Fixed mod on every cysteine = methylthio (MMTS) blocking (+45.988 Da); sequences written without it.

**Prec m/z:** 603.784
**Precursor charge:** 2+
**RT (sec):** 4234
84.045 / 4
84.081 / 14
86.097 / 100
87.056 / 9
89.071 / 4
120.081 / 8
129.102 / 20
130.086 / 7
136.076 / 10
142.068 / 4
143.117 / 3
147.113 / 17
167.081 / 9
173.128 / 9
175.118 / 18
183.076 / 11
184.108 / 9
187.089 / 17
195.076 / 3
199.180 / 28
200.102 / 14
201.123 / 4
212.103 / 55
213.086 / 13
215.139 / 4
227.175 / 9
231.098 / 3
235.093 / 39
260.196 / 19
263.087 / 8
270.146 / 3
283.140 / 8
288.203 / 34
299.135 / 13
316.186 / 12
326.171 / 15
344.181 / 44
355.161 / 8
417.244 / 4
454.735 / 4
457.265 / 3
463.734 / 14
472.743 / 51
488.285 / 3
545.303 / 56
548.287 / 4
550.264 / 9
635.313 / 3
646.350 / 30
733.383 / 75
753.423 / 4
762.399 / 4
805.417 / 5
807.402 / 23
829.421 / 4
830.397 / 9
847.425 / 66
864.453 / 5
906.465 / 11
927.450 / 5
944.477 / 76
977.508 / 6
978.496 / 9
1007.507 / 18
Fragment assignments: 175.118 y1 +R; 288.203 y2 +L; 417.244 y3 +E; 488.285 y4 +A; 545.303 y5 +G; 646.350 y6 +T; 733.383 y7 +S; 847.425 y8 +N; 944.477 y9 +P; 472.743 y9²⁺; 263.087 b2 +LC; 829.421 y8-H2O; 830.397 y8-NH3; 927.450 y9-NH3; 463.734 y9-H2O²⁺; 235.093 a2; 184.108 internal-PN-CO; 212.103 internal-PN; 299.135 internal-PNS; 84.045 imm. E-H2O; 86.097 imm. L/I; 87.056 imm. N
Top candidate: LCPNSTGAELR - 99%
PTMs: only the fixed ones
Elemental formula: C48H83N15O17S2
Explained intensity: 61%
Backbone bonds with an ion: 9 of 10
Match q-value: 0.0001
Protein: 26S proteasome regulatory subunit 7 homolog (RPT1, P33299)
Organism: Saccharomyces cerevisiae

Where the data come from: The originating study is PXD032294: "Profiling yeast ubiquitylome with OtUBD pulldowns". Source organism: Saccharomyces cerevisiae. Sample details: material: whole cell lysate, affinity pulldown eluate; medium: YPD; time: mid-exponential phase. Proteins were digested with trypsin. The measurements were made on Q Exactive.